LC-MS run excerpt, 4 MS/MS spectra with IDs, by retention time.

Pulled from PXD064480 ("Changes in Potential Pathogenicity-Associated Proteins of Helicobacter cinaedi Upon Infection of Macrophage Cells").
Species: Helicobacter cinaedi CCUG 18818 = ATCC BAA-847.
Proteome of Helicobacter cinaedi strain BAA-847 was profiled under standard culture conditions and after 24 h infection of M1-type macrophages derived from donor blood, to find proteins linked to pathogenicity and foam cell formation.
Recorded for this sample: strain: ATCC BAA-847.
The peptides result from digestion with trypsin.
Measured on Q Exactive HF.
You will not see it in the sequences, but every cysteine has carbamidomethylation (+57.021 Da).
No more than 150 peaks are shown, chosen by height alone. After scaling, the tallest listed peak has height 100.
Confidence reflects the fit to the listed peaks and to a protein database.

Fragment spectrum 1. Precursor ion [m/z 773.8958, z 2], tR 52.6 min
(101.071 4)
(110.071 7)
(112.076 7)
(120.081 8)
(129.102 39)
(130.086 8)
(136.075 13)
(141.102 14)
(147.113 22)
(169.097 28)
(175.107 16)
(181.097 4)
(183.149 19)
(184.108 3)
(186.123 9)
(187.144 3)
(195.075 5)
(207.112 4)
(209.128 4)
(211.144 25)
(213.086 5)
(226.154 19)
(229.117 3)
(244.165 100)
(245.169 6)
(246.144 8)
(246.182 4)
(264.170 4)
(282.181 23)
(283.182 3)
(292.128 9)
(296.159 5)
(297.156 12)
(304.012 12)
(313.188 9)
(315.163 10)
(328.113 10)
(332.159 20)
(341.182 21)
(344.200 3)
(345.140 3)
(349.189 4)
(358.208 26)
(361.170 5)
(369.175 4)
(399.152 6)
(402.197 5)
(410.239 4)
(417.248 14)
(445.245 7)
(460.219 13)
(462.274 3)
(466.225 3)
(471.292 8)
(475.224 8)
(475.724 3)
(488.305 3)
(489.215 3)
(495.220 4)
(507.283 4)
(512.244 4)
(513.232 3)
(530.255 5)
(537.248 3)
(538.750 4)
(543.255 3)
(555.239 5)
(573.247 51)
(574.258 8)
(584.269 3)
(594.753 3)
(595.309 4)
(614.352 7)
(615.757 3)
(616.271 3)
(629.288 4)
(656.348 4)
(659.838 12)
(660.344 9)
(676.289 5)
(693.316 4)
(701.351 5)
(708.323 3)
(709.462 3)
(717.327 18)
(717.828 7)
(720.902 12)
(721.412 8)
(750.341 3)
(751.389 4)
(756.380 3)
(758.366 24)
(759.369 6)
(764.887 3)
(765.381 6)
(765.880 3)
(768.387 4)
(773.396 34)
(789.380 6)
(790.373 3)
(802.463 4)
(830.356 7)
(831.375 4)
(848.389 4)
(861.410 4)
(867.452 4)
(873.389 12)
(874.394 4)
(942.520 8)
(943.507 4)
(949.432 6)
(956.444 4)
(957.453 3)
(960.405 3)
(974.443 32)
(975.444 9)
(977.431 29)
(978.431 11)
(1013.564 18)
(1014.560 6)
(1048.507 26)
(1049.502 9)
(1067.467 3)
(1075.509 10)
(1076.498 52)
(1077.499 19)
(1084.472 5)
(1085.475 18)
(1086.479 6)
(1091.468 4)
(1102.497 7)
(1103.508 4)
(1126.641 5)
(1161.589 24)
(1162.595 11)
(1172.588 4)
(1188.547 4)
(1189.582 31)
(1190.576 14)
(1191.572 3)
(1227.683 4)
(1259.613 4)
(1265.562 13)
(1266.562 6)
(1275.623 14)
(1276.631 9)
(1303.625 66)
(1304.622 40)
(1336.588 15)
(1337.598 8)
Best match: VEERDNSFVINPK
Probability: 99%
Competing matches: -
Matched intensity: 43% | Protein: Cobalt-zinc-cadmium resistance protein (czcB, A0AAI8QG27) | Measured neutral mass: 1545.777 Da | Stretches of unproven order: V1-E2, E3-D5, N6-S7
Labelled peaks: {"147.113": "y1", "244.165": "y2", "358.208": "y3", "471.292": "y4", "659.838": "y11^2", "229.117": "b2", "629.288": "b5", "830.356": "b7", "977.431": "b8", "489.215": "b8^2", "1076.498": "b9", "538.750": "b9^2", "1189.582": "b10", "1303.625": "b11", "129.102": "y1-H2O", "130.086": "y1-NH3", "226.154": "y2-H2O", "341.182": "y3-NH3", "960.405": "b8-NH3", "949.432": "a8", "1048.507": "a9", "1161.589": "a10", "1275.623": "a11", "764.887": "p-H2O^2", "765.381": "p-NH3^2", "120.081": "F immonium", "245.169": "y2 iso1", "660.344": "y11^2 iso1", "765.880": "p-NH3^2 iso1", "978.431": "b8 iso1", "1049.502": "a9 iso1", "1077.499": "b9 iso1", "1162.595": "a10 iso1", "1190.576": "b10 iso1", "1191.572": "b10 iso2", "1276.631": "a11 iso1", "1304.622": "b11 iso1"}

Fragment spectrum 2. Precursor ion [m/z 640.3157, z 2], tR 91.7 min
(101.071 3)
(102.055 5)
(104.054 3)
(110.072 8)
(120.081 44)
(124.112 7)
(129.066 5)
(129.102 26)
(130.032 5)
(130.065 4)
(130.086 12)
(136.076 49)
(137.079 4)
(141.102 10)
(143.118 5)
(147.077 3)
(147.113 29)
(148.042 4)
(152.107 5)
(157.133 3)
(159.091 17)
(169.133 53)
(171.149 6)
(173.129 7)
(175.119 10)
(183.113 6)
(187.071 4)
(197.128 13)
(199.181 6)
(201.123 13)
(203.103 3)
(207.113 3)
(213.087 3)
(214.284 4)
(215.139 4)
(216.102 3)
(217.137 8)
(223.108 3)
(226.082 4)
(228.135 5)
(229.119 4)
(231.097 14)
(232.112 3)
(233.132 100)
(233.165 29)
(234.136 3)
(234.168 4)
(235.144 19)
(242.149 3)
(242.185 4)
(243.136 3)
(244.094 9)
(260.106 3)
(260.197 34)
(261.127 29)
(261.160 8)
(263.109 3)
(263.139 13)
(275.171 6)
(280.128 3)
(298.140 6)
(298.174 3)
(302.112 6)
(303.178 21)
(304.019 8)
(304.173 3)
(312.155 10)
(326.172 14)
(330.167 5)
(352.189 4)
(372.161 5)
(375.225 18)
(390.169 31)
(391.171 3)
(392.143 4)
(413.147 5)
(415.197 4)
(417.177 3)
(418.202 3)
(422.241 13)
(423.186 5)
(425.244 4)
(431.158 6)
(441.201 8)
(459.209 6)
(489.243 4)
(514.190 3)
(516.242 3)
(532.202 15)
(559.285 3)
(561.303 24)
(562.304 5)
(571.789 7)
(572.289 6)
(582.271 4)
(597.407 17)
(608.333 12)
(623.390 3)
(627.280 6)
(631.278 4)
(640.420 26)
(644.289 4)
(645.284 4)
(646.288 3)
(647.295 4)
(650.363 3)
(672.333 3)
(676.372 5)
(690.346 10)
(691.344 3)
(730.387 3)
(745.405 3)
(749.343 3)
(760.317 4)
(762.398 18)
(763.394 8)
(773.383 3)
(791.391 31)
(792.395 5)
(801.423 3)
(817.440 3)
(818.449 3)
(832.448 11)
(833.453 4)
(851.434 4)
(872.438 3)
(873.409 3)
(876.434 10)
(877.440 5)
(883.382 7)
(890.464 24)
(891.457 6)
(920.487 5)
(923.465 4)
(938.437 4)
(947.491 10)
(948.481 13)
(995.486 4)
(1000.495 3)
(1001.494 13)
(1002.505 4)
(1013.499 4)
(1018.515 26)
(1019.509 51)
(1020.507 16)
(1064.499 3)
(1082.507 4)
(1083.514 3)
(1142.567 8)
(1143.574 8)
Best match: M(+15.99)IEVTEWDLK
Probability: 99%
Competing matches: -
Matched intensity: 42% | Protein: Oligoendopeptidase (pepF, A0AAI8QGY9) | Measured neutral mass: 1278.617 Da | Stretches of unproven order: M1-I2
Labelled peaks: {"147.113": "y1", "260.197": "y2", "375.225": "y3", "561.303": "y4", "690.346": "y5", "791.391": "y6", "890.464": "y7", "1019.509": "y8", "261.127": "b2", "390.169": "b3", "489.243": "b4", "129.102": "y1-H2O", "130.086": "y1-NH3", "242.185": "y2-H2O", "672.333": "y5-H2O", "773.383": "y6-H2O", "1001.494": "y8-H2O", "197.128": "b2-CH4SO", "326.172": "b3-CH4SO", "372.161": "b3-H2O", "233.132": "a2", "312.155": "internal EVT-H2O", "330.167": "internal EVT", "413.147": "internal EWD-H2O", "415.197": "internal WDL", "417.177": "internal TEW", "431.158": "internal EWD", "459.209": "internal EVTE", "516.242": "internal VTEW", "532.202": "internal TEWD", "102.055": "E immonium", "104.054": "M immonium", "159.091": "W immonium", "234.136": "a2 iso1", "391.171": "b3 iso1", "562.304": "y4 iso1", "691.344": "y5 iso1", "792.395": "y6 iso1", "1002.505": "y8-H2O iso1", "1020.507": "y8 iso1"}

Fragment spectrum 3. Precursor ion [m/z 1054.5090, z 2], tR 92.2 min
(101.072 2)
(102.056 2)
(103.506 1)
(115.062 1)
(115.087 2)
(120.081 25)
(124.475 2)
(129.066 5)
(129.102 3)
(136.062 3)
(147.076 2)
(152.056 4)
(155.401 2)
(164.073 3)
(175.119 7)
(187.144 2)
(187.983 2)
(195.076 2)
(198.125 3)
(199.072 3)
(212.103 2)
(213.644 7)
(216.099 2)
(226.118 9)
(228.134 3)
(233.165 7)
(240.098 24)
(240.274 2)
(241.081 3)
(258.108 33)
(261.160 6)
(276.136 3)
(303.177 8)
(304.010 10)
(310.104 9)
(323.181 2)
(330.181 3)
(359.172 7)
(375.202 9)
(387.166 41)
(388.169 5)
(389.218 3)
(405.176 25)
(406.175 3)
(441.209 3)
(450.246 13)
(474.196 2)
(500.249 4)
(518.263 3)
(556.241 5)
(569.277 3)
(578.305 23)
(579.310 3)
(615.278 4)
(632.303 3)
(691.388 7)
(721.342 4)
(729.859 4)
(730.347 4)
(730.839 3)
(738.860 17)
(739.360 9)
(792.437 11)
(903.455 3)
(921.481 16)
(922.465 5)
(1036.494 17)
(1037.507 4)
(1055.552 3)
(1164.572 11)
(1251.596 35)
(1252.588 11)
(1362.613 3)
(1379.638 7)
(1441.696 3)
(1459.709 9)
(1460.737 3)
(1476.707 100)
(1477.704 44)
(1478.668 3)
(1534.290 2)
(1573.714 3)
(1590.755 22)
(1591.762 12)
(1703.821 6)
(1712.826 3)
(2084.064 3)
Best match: EQFLNPQSQDETIQFQR
Probability: 99%
Competing matches: -
Matched intensity: 78% | Measured neutral mass: 2107.003 Da | Stretches of unproven order: E1-Q2, P6-Q7, Q9-D10
Labelled peaks: {"175.119": "y1", "303.177": "y2", "450.246": "y3", "578.305": "y4", "691.388": "y5", "792.437": "y6", "921.481": "y7", "1164.572": "y9", "1251.596": "y10", "1476.707": "y12", "738.860": "y12^2", "1590.755": "y13", "1703.821": "y14", "258.108": "b2", "405.176": "b3", "518.263": "b4", "632.303": "b5", "729.859": "y12-H2O^2", "730.347": "y12-NH3^2", "1573.714": "y13-NH3", "240.098": "b2-H2O", "241.081": "b2-NH3", "387.166": "b3-H2O", "500.249": "b4-H2O", "615.278": "b5-NH3", "102.056": "a1", "198.125": "internal PQ-CO", "212.103": "internal NP", "216.099": "internal QS", "226.118": "internal PQ", "228.134": "internal LN", "233.165": "internal FL-CO", "261.160": "internal FL", "276.136": "internal QF", "375.202": "internal FLN", "389.218": "internal QFL", "441.209": "internal PQSQ", "101.072": "Q immonium", "120.081": "F immonium", "388.169": "b3-H2O iso1", "579.310": "y4 iso1", "739.360": "y12^2 iso1", "1252.588": "y10 iso1", "1477.704": "y12 iso1", "1591.762": "y13 iso1"}

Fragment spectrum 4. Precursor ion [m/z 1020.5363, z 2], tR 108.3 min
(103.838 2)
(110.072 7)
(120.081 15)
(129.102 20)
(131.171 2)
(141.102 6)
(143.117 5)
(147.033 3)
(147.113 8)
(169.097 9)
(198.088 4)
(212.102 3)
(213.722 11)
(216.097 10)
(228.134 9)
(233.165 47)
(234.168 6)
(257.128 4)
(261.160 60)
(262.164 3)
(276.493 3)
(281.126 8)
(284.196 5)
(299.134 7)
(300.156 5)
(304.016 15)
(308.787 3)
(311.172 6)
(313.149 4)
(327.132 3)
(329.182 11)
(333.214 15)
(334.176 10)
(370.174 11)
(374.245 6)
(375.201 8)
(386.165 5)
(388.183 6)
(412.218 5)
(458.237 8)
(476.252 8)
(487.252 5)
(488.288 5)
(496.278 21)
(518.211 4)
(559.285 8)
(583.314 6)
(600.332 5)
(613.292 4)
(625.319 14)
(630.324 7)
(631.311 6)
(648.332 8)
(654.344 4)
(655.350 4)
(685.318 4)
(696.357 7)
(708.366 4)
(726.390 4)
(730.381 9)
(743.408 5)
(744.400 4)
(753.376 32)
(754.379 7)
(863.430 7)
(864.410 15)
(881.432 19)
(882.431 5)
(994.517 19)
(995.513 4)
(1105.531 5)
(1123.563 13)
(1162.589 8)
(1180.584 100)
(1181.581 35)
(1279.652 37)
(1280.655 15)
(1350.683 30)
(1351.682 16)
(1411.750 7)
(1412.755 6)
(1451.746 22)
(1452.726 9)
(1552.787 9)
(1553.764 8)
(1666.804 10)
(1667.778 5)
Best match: IFINTTAVGEIQGAEYSVK
Probability: 99%
Competing matches: -
Matched intensity: 72% | Protein: Hydrogenase expression/formation protein (hypE, A0AAI8MM72) | Measured neutral mass: 2039.058 Da | Stretches of unproven order: I1-F2, S17-V18
Labelled peaks: {"147.113": "y1", "333.214": "y3", "496.278": "y4", "625.319": "y5", "696.357": "y6", "753.376": "y7", "881.432": "y8", "994.517": "y9", "1123.563": "y10", "1180.584": "y11", "1279.652": "y12", "1350.683": "y13", "1451.746": "y14", "1552.787": "y15", "261.160": "b2", "374.245": "b3", "488.288": "b4", "129.102": "y1-H2O", "863.430": "y8-H2O", "864.410": "y8-NH3", "743.408": "b7-H2O", "744.400": "b7-NH3", "233.165": "a2", "198.088": "internal NT-H2O", "216.097": "internal NT", "228.134": "internal IN", "300.156": "internal GEI", "311.172": "internal INT-H2O", "329.182": "internal INT", "375.201": "internal FIN", "386.165": "internal QGAE", "388.183": "internal NTTA", "476.252": "internal FINT", "120.081": "F immonium", "234.168": "a2 iso1", "262.164": "b2 iso1", "754.379": "y7 iso1", "882.431": "y8 iso1", "995.513": "y9 iso1", "1181.581": "y11 iso1", "1280.655": "y12 iso1", "1351.682": "y13 iso1"}